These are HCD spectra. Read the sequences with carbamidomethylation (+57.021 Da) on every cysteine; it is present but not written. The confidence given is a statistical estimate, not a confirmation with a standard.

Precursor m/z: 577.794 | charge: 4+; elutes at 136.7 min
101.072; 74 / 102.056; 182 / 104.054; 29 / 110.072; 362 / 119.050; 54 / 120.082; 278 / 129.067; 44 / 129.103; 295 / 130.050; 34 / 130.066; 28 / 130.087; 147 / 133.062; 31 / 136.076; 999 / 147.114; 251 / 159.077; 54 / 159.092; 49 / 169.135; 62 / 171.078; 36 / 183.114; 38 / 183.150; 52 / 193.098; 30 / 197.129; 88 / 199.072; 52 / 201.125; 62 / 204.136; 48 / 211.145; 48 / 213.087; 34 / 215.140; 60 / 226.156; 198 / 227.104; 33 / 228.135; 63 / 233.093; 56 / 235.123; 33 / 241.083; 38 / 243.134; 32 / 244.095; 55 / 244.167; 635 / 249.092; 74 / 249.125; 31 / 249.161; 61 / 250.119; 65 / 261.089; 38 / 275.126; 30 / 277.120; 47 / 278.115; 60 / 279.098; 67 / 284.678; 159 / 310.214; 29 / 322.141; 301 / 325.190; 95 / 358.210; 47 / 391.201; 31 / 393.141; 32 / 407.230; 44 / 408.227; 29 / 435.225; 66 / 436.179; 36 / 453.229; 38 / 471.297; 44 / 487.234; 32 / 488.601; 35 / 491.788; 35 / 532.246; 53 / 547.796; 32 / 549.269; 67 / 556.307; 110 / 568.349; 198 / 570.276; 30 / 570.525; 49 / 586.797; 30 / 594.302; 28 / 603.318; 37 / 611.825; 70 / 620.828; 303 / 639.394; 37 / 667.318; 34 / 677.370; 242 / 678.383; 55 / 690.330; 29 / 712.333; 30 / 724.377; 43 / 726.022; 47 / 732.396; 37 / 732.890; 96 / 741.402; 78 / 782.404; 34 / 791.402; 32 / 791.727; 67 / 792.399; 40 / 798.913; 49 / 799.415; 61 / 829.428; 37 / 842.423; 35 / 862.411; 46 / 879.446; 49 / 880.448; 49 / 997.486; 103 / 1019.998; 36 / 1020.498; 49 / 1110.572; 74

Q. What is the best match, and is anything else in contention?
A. TGYINYDQLEENARLFHPK
Assignment confidence: confident, 99%
Close rivals: none

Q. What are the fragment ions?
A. Q immonium (101.072), E immonium (102.056), H immonium (110.072), F immonium (120.082), y1-H2O+ (129.103), y1-NH3+ (130.087), Y immonium (136.076), y1+ (147.114), b2+ (159.077), int(LE-CO) (215.140), y2-H2O+ (226.156), int(IN) (228.135), int(LE) (243.134), int(DQ) (244.095), y2+ (244.167), int(NY-CO) (250.119), int(NY) (278.115), int(YD) (279.098), b3+ (322.141), int(YIN) (391.201), int(NYD) (393.141), a4+ (407.230), b4+ (435.225), y8++ (491.788), b5-NH3+ (532.246), y9-NH3++ (547.796), b5+ (549.269), y9++ (556.307), y10-H2O++ (611.825), y10++ (620.828), y11++ (677.370), b6+ (712.333), y12-H2O++ (732.396), y12-NH3++ (732.890), y12++ (741.402), y13++ (798.913), y13++ isotope (799.415), y14++ (880.448)

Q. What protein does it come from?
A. Serine hydroxymethyltransferase, cytosolic (SHMT1, P34896), residues 178 to 196.

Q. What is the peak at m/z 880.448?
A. m/z 880.448 is y14++: the last 14 residues (YDQLEENARLFHPK), charge 2+.

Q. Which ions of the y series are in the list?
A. y1, y2, y8, y9, y10, y11, y12, y13 and y14.

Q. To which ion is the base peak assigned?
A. m/z 136.076 is Y immonium: the immonium ion of tyrosine.